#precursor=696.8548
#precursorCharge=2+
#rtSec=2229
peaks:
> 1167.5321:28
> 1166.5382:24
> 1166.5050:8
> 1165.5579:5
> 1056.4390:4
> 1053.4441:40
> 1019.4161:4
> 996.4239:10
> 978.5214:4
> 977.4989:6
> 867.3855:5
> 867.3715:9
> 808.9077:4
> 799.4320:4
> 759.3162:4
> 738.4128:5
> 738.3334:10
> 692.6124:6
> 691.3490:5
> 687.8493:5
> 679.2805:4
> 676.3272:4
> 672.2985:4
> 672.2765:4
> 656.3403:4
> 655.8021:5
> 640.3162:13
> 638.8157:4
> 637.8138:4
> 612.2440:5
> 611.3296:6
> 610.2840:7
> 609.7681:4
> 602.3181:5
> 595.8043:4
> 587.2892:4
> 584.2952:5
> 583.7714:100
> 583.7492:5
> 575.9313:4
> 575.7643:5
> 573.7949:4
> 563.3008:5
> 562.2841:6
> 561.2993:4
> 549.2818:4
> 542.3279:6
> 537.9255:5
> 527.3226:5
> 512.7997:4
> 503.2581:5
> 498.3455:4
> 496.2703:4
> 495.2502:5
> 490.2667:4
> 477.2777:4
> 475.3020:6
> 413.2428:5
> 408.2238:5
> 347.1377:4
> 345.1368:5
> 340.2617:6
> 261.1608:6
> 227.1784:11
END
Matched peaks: [(261.1608, "y3+ +GGK"), (408.2238, "y4+ +F"), (495.2502, "y5+ +S"), (610.2840, "y6+ +D"), (738.3334, "y7+ +Q"), (867.3855, "y8+ +E"), (996.4239, "y9+ +Q(deam)"), (1053.4441, "y10+ +G"), (1166.5382, "y11+ +L"), (583.7714, "y11++"), (640.3162, "y12++ +I"), (227.1784, "b2+ +II"), (340.2617, "b3+ +L"), (687.8493, "prec-H2O++"), (413.2428, "int(ILGQ(deam))"), (1167.5321, "y11+ M+1")]
Match: IILGQ(deam)EQDSFGGK (near certain, 99%)
Modified residues: deamidation on Q5 | Precursor mass error: +1.3 ppm | Intensity explained: 55% | Bond coverage: 10 of 12 | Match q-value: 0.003 | From protein: Mucosal pentraxin (MPTX, Q3T166) | Location: 150-162 | Species: Bos taurus | Measured neutral mass: 1391.695 Da | Residues the ladder does not order: G11-K13

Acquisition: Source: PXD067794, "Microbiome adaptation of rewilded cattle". The sample analysed here came from Bos taurus. Experimental condition: material: feces; setting: rewilded free-ranging herd, forest and coastal foraging; extract: microbial cell protein, in-gel tryptic digest. Proteins were subjected to digestion with trypsin. The mass spectrometer was timsTOF Pro.